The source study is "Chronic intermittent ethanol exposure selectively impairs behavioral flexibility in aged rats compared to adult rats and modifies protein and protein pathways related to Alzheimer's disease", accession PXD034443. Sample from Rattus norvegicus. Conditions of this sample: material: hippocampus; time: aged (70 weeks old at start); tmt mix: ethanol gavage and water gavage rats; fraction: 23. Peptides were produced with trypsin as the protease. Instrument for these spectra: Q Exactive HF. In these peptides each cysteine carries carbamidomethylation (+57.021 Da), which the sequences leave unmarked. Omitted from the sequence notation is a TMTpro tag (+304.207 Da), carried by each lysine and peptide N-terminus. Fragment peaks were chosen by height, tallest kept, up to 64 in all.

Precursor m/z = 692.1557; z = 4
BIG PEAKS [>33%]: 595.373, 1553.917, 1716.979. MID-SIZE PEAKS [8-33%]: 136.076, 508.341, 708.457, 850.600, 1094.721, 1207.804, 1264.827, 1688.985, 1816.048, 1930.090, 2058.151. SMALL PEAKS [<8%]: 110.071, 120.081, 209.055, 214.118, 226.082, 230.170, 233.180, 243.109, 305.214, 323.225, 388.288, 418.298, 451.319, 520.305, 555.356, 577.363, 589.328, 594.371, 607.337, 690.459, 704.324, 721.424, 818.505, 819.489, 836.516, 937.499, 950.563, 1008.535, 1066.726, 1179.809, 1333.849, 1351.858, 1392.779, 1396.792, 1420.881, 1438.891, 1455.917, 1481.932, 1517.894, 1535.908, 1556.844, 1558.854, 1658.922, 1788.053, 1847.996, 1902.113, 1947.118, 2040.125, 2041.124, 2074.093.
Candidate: LKPFLGSSDYVNQISGK [99%]
Calculated monoisotopic mass: 2764.5945 Da | Order taken from the database: P3-F4
Fragment annotation:
ion	m/z
b9	1553.917
y3	595.373
b10	1716.979
b5	1207.804
immonium Y	136.076
b11	1816.048
b2	850.600
y2	508.341
a10	1688.985
b4	1094.721
y4	708.457
b6	1264.827
b12	1930.090
b13	2058.151
y1	451.319
b7	1351.858
int(NQ)	243.109
b9-H2O	1535.908
b8	1438.891
b1	418.298
immonium F	120.081
a11	1788.053
cleaved tag	305.214
a4	1066.726
a5	1179.809
b7-H2O	1333.849
b13-NH3	2041.124
b8-H2O	1420.881
y5-NH3	819.489
y6	950.563
y5-H2O	818.505
y5	836.516
int(VN)	214.118
y3-H2O	577.363
b13-H2O	2040.125